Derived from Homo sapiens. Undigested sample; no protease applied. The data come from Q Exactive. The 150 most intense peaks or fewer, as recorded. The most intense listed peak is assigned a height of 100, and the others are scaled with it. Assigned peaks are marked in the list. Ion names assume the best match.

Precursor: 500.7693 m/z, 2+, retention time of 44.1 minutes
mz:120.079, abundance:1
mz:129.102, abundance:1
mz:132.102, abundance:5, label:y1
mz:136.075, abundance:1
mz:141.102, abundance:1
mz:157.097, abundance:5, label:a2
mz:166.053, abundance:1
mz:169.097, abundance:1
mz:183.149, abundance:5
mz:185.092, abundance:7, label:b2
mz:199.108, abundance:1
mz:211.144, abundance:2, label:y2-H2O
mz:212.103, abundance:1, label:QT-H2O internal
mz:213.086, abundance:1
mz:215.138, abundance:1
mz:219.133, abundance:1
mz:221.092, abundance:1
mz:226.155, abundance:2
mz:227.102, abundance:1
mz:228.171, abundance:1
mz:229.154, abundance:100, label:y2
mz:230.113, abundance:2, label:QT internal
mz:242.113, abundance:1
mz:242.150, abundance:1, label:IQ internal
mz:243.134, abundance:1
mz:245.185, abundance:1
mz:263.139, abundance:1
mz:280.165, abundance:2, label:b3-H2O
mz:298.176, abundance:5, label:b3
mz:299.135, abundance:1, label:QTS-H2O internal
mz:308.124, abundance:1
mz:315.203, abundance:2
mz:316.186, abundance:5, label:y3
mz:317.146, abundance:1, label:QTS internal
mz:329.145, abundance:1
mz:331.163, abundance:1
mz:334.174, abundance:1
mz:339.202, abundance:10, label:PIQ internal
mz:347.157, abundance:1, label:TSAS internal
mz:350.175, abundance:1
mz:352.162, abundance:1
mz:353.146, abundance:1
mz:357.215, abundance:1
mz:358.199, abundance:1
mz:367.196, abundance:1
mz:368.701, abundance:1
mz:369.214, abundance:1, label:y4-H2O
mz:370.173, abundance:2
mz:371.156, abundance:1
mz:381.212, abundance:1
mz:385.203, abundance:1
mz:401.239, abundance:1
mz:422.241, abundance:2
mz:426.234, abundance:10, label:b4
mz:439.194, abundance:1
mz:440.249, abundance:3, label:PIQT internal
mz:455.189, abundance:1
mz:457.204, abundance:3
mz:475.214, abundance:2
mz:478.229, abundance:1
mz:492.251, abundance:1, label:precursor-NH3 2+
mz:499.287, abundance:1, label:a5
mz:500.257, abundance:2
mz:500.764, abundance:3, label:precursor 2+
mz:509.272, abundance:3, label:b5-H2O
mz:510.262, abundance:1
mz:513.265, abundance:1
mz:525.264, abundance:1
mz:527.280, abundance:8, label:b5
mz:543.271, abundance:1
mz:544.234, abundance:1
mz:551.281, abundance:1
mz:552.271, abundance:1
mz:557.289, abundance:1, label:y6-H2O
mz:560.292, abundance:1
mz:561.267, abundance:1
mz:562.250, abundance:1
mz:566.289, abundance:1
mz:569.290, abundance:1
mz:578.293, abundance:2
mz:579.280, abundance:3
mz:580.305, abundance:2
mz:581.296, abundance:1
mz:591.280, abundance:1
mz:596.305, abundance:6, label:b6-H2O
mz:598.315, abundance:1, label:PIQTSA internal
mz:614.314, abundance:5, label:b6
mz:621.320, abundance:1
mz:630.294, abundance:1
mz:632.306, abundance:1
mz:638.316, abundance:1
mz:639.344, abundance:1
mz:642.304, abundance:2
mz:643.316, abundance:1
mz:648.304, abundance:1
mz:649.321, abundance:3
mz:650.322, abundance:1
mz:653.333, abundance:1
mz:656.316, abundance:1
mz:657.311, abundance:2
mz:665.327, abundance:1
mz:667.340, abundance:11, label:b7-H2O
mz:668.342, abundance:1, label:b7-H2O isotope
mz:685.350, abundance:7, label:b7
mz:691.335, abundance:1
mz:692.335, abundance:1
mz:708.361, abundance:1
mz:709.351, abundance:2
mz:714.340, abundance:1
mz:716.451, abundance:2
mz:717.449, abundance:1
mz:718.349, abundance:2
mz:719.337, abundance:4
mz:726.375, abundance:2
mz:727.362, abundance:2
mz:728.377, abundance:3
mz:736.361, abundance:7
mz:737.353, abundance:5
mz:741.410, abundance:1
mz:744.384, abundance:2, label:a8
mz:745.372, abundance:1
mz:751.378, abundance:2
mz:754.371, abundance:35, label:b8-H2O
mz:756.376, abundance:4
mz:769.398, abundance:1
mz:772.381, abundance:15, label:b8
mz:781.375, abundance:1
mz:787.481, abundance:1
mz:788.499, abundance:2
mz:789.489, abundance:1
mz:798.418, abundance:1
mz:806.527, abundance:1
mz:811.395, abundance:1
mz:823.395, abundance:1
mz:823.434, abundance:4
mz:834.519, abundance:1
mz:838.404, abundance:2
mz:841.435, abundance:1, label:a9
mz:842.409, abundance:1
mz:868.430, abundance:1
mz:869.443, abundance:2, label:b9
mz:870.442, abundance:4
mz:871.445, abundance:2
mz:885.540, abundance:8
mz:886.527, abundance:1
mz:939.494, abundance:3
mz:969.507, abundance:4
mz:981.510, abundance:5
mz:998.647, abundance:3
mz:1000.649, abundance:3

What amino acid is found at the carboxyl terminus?
Leucine or isoleucine [L/I].

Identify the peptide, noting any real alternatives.
SPIQTSASPL
Probability: 0.99

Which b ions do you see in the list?
b2, b3, b4, b5, b6, b7, b8 and b9.

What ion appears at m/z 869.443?
m/z 869.443: b9, the first 9 residues (SPIQTSASP), charge 1+.